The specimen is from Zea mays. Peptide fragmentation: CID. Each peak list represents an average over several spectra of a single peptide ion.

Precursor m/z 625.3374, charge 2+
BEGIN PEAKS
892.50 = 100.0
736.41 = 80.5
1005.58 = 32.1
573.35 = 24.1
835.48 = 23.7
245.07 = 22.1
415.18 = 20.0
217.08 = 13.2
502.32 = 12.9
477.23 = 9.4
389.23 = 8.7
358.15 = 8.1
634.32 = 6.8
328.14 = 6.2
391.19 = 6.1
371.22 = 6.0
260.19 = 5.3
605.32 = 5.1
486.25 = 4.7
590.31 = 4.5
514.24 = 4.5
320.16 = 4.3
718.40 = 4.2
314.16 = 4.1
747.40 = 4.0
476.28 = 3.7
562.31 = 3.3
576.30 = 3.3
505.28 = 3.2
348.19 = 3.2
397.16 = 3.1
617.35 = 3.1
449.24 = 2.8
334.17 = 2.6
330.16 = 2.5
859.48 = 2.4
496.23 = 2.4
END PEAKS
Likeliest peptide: DELGVYALEIK
Confidence: high
Modified residues: none
Formula: C57H92N12O19
Assignments:
217.08 a2
245.07 b2
260.19 y2
314.16 int ALE
320.16 int GVY
330.16 a3
334.17 int VYA
348.19 int YAL
358.15 b3
371.22 y3-H2O
389.23 y3
391.19 int GVYA
397.16 b4-H2O
415.18 b4
477.23 int YALE
486.25 a5
496.23 b5-H2O
502.32 y4
514.24 b5
573.35 y5
718.40 y6-H2O
736.41 y6
835.48 y7
892.50 y8
1005.58 y9